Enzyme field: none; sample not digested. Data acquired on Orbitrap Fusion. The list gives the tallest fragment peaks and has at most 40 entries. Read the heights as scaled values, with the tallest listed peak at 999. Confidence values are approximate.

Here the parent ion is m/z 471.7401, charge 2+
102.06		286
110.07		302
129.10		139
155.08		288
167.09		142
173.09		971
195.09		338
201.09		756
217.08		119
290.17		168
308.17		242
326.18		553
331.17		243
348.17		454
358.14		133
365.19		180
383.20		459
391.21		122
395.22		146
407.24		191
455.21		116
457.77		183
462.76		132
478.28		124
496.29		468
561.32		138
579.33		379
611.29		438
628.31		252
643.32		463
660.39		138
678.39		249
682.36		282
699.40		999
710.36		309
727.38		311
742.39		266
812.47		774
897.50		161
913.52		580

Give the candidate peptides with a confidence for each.
AEVM(ox)LGHGL
Assignment confidence: 99%

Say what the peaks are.
102.06 (immonium E) | 110.07 (immonium H) | 173.09 (a2) | 201.09 (b2) | 308.17 (y3-H2O) | 326.18 (y3) | 365.19 (y4-H2O) | 383.20 (y4) | 455.21 (internal-M(ox)LGH) | 496.29 (y5) | 579.33 (y6-CH4SO) | 643.32 (y6) | 678.39 (y7-CH4SO) | 742.39 (y7)

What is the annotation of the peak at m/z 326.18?
The ion observed at m/z 326.18 is y3. It represents the last 3 residues (HGL), charge 1+.

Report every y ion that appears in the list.
y3, y4, y5, y6 and y7.

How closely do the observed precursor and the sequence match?
The computed m/z is 471.7393; the error is therefore +1.7 ppm.